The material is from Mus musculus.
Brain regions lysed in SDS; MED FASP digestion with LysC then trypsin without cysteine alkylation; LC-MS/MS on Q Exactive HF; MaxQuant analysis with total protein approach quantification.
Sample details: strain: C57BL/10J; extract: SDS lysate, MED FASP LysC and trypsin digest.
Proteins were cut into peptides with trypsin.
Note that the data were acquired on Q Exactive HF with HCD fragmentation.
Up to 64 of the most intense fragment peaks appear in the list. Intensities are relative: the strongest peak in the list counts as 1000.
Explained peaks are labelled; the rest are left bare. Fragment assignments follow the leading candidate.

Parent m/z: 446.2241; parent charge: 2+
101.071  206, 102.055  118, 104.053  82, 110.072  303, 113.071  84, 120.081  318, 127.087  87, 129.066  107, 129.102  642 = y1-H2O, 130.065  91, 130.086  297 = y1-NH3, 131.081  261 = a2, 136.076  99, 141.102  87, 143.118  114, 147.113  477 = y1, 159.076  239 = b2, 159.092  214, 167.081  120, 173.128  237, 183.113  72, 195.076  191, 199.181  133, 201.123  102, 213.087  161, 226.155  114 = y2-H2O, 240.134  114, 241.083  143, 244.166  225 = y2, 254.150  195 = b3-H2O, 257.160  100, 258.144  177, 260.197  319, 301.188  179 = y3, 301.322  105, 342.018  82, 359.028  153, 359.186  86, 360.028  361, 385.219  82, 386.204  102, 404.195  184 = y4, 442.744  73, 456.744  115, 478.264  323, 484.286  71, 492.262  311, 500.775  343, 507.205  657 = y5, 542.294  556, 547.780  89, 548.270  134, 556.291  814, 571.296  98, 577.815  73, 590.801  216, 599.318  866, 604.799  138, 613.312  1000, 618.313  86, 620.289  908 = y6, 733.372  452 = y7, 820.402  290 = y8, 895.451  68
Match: ASLLCCGPK (confidence 99%)
Modifications: none; Formula: C37H66N10O11S2; Calculated monoisotopic mass: 890.4354 Da; Precursor error: -2.0 ppm; Share of listed intensity explained: 34%; Cleavages seen: 8 of 8; Protein: Ribonuclease kappa (Rnasek, Q8K3C0); Position in protein: 2-10; Stretches of unproven order: none